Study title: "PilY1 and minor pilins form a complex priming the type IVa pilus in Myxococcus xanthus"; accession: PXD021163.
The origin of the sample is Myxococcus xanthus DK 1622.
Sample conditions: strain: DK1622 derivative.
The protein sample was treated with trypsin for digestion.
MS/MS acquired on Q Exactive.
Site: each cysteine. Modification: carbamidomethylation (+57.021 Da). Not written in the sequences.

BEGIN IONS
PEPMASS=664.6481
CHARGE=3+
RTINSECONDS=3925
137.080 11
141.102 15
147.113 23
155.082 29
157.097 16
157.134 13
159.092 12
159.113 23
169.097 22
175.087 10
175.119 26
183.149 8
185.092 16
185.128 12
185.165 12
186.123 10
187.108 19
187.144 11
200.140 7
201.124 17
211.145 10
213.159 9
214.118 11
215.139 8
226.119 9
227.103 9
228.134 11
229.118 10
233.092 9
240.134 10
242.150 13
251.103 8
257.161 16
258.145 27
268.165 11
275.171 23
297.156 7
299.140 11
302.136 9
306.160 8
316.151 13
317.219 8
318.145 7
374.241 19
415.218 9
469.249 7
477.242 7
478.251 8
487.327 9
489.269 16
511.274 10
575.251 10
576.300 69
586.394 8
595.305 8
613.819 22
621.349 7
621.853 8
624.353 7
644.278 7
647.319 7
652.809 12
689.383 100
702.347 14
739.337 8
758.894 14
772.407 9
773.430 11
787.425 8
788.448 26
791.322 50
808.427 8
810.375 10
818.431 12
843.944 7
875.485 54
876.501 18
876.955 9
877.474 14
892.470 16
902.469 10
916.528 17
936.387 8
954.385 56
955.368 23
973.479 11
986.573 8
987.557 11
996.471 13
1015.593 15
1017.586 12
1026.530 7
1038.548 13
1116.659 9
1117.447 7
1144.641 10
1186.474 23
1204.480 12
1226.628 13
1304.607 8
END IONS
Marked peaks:
y1 147.11
y2 275.17
y3 374.24
y4 489.27
y5 576.30
y6 689.38
y7 788.45
y8 875.49
y9 1038.55
b5 575.25
b7 791.32
b8 954.39
b9 1117.45
b10 1204.48
y2-H2O 257.16
y2-NH3 258.15
b2-H2O 226.12
b2-NH3 227.10
b6-H2O 644.28
b8-H2O 936.39
b10-H2O 1186.47
prec²⁺ 996.47
int(SDV) 302.14
int(LSD) 316.15
int(VLSD) 415.22
Plausible peptides:
- KN(deam)MEASEYYSVLSDVQK (confidence 95%)
Modifications: deamidation on N2
Formula: C86H134N20O32S
Monoisotopic mass: 1990.9194 Da
Precursor mass error: +1.6 ppm
Bonds covered: 11 of 16
Protein match: Tetratricopeptide repeat protein (MXAN_2541, Q1D9B3)
Location: 477-493
Species: Myxococcus xanthus
Order not fixed by the main ion series: K1-A5, S6-E7